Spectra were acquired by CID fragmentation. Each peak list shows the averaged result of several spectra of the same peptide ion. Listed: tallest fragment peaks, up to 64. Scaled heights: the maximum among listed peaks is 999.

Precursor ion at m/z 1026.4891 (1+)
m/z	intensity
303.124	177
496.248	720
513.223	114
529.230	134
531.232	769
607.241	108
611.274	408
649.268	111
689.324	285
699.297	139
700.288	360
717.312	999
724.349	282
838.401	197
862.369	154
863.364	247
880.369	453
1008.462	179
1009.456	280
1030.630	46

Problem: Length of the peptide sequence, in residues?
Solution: Number of residues: 8.

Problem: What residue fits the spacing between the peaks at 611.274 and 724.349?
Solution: A residue mass of 113.084, that of leucine or isoleucine (L/I), matches the observed gap of 113.075.

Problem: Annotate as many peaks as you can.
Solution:
| m/z | ion |
|---|---|
| 496.248 | y3 +WYK |
| 611.274 | y4 +D |
| 724.349 | y5 +L |
| 838.401 | y6 +N |
| 303.124 | b3 +STN |
| 531.232 | b5 +LD |
| 717.312 | b6 +W |
| 880.369 | b7 +Y |
| 513.223 | b5-H2O |
| 699.297 | b6-H2O |
| 700.288 | b6-NH3 |
| 862.369 | b7-H2O |
| 689.324 | a6 |
| 1008.462 | precursor-H2O |
| 1009.456 | precursor-NH3 |
| 529.230 | NLDW internal |

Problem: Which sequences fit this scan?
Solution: STNLDWYK (prob. 0.99)

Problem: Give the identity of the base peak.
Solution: m/z 717.312: b6, the first 6 residues (STNLDW), charge 1+.

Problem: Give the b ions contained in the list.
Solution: b3, b5, b6 and b7.